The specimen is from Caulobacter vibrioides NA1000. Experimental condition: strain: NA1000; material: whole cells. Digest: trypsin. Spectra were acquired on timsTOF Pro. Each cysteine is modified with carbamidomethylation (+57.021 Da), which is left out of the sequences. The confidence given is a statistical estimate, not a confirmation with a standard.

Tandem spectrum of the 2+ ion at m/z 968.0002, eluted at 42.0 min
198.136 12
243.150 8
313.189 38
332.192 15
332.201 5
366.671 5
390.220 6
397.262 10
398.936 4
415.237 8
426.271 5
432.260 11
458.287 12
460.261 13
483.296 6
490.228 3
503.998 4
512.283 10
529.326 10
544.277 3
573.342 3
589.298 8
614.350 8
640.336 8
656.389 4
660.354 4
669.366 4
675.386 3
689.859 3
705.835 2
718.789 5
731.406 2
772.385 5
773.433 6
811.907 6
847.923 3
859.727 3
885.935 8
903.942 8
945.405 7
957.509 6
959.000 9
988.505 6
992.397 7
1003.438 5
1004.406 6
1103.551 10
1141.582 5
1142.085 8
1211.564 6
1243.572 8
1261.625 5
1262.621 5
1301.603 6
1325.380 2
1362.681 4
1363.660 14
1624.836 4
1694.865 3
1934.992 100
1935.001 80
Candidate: LQAFLTGTDESLFDHLK
Estimated confidence: high
Modified residues: none
Elemental formula: C88H135N21O28
Precursor mass error: +3.8 ppm
Matched intensity: 44%
Cleavages seen: 9 of 16
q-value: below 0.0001
Organism: Caulobacter vibrioides
Neutral mass: 1933.986 Da
Interpreted peaks: 397.262 -> y3, 512.283 -> y4, 988.505 -> y8, 1103.551 -> y9, 1261.625 -> y11, 1362.681 -> y12, 811.907 -> y14^2, 313.189 -> b3, 460.261 -> b4, 573.342 -> b5, 731.406 -> b7, 1243.572 -> y11-H2O, 656.389 -> b6-H2O, 885.935 -> b16-H2O^2, 432.260 -> a4, 959.000 -> precursor-H2O^2, 1934.992 -> precursor, 332.201 -> int. AFL, 1262.621 -> y11 iso1